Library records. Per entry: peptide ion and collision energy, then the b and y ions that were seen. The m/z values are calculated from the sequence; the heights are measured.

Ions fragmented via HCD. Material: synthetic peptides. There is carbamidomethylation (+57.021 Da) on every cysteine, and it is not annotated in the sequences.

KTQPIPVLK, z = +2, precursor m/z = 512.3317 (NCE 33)
147.11 40 y1
230.15 11 b2
260.20 43 y2
284.68 11 b5 2+
333.20 11 b6 2+
358.21 11 b3
359.27 3 y3
456.32 100 y4
568.35 27 b5
665.40 2 b6
666.45 75 y6
764.47 40 b7
794.51 8 y7
877.55 18 b8
895.56 41 y8

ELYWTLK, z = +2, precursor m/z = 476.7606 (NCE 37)
147.11 82 y1
243.13 9 b2
260.20 72 y2
355.70 2 y5 2+
361.24 100 y3
547.32 62 y4
710.39 26 y5
823.47 2 y6

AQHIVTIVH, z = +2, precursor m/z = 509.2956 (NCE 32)
156.08 100 y1
200.10 4 b2
255.15 13 y2
337.16 17 b3
368.23 2 y3
409.75 15 y7 2+
450.25 6 b4
469.28 3 y4
549.31 5 b5
568.35 9 y5
650.36 5 b6
681.43 6 y6
763.45 3 b7
818.49 3 y7

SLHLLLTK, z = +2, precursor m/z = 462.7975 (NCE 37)
147.11 100 y1
201.12 78 b2
248.16 51 y2
338.18 64 b3
361.24 13 y3
362.74 28 y6 2+
451.27 46 b4
474.33 23 y4
564.35 18 b5
587.41 15 y5
724.47 8 y6

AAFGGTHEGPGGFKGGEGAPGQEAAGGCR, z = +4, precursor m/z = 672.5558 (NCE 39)
143.08 15 b2
175.12 14 y1
260.62 4 y5 2+
290.15 3 b3
296.14 2 y6 2+
335.15 4 y2
347.17 2 b4
392.17 16 y3
424.69 1 y8 2+
449.19 97 y4
501.72 11 y10 2+
505.24 1 b6
520.23 100 y5
520.23 100 b12 2+
591.27 87 y6
630.28 2 y13 2+
642.30 10 b7
687.30 1 y15 2+
714.84 2 b16 2+
720.31 52 y7
723.33 1 b24 3+
728.33 1 y23 3+
771.34 16 b8
779.36 2 b17 2+
807.87 5 b18 2+
828.36 11 b9
843.39 14 b19 2+
848.37 8 y8
905.39 20 y9
920.42 3 b21 2+
925.42 1 b10
982.44 3 b11
984.45 3 b22 2+
1002.44 7 y10
1039.46 7 b12
1186.53 14 b13
1314.62 2 b14
1373.59 1 y15

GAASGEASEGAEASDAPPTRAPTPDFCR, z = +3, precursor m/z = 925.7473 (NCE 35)
129.07 5 b2
175.12 17 y1
200.10 4 b3
287.14 14 b4
335.15 2 y2
344.16 3 b5
473.20 3 b6
482.22 58 y3
482.22 58 y8 2+
544.24 2 b7
631.27 2 b8
659.32 3 y11 2+
694.30 6 y5
707.85 21 y12 2+
743.37 100 y13 2+
800.88 4 y14 2+
844.40 6 y15 2+
879.92 15 y16 2+
892.40 10 y7
944.44 10 y17 2+
963.44 10 y8
979.95 4 y18 2+
1008.47 30 y19 2+
1072.99 14 y20 2+
1116.50 3 y21 2+
1152.02 2 y22 2+
1245.05 7 y24 2+
1485.73 3 y13